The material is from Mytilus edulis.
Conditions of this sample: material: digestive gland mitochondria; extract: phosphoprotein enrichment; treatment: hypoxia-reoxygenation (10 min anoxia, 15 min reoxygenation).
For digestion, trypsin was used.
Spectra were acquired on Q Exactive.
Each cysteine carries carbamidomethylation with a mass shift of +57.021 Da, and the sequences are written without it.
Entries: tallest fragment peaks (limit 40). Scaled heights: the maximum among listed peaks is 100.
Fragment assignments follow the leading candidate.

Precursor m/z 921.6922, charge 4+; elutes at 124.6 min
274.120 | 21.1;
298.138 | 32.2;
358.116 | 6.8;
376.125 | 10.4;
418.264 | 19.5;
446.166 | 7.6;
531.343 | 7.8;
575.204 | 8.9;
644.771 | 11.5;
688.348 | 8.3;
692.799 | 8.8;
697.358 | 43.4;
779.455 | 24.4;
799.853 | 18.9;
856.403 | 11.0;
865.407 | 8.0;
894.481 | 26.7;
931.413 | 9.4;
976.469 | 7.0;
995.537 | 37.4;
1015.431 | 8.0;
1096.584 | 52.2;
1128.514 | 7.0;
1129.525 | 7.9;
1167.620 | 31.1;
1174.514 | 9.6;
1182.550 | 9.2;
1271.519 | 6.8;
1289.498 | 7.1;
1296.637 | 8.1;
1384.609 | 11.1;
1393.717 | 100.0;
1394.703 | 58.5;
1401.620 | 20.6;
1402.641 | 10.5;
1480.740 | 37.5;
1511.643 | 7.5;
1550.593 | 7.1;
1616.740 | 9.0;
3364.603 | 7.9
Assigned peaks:
418.264 y4
531.343 y5
779.455 y7
894.481 y8
995.537 y9
1096.584 y10
1167.620 y11
1296.637 y12
1393.717 y13
697.358 y13(2+)
1480.740 y14
274.120 b2
446.166 b4
575.204 b5
931.413 b8
1174.514 b10
644.771 b11(2+)
1401.620 b12
1616.740 b14
865.407 b15(2+)
688.348 y13-H2O(2+)
1271.519 b11-NH3
1384.609 b12-NH3
692.799 b12-NH3(2+)
1511.643 b13-H2O
799.853 b14-H2O(2+)
856.403 b15-H2O(2+)
298.138 int(PEA)
358.116 int(CSQ-H2O)
376.125 int(CSQ)
Matches:
1. CIGDELDKNENIQSLCSQVSPEATTDTFLTVAK (prob. 0.99)
Chemical formula: C154H251N41O59S2
Calculated mass: 3682.7342 Da
Mass error: +1.5 ppm
Intensity explained: 83%
Cleavages seen: 19 of 32
Protein match: BAX (MEDL_7787, A0A8S3Q714)
Position in protein: 83-115
Protein's organism: Mytilus edulis
Observed mass: 3682.740 Da
Residues whose order the peaks leave open: C1-I2, G3-D4, L6-K8, N9-E10, Q13-S14, C16-V19, T27-F28, T30-K33